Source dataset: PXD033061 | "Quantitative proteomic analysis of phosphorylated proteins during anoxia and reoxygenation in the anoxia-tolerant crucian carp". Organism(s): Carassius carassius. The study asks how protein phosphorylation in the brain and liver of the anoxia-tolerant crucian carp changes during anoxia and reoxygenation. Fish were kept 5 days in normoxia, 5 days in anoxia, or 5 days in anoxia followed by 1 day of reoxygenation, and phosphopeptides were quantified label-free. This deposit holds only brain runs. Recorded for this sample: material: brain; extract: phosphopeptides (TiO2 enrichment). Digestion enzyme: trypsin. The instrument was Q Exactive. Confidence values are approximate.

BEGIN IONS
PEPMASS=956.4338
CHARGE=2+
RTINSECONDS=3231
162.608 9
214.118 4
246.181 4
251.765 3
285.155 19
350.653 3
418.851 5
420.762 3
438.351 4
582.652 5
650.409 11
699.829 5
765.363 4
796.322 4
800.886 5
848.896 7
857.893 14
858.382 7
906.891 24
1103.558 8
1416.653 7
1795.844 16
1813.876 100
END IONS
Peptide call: VNALES[+79.9663]DGDGEKEIEVK 0.90
Modifications: phosphorylation on S6 | Share of listed intensity explained: 28% | Backbone bonds with an ion: 5 of 16 | From protein: Interleukin enhancer-binding factor 3 homolog isoform X1 (ilf3b, A0A6P6KCM0) | Observed mass: 1910.853 Da | Order not fixed by the main ion series: L4-D7, G8-E15, V16-K17
What each peak is: 214.12 b2; 246.18 y2; 285.16 b3; 765.36 y14-H3PO4^2; 800.89 y15-H3PO4^2; 906.89 y16^2; 1103.56 y10; 1416.65 y13-H3PO4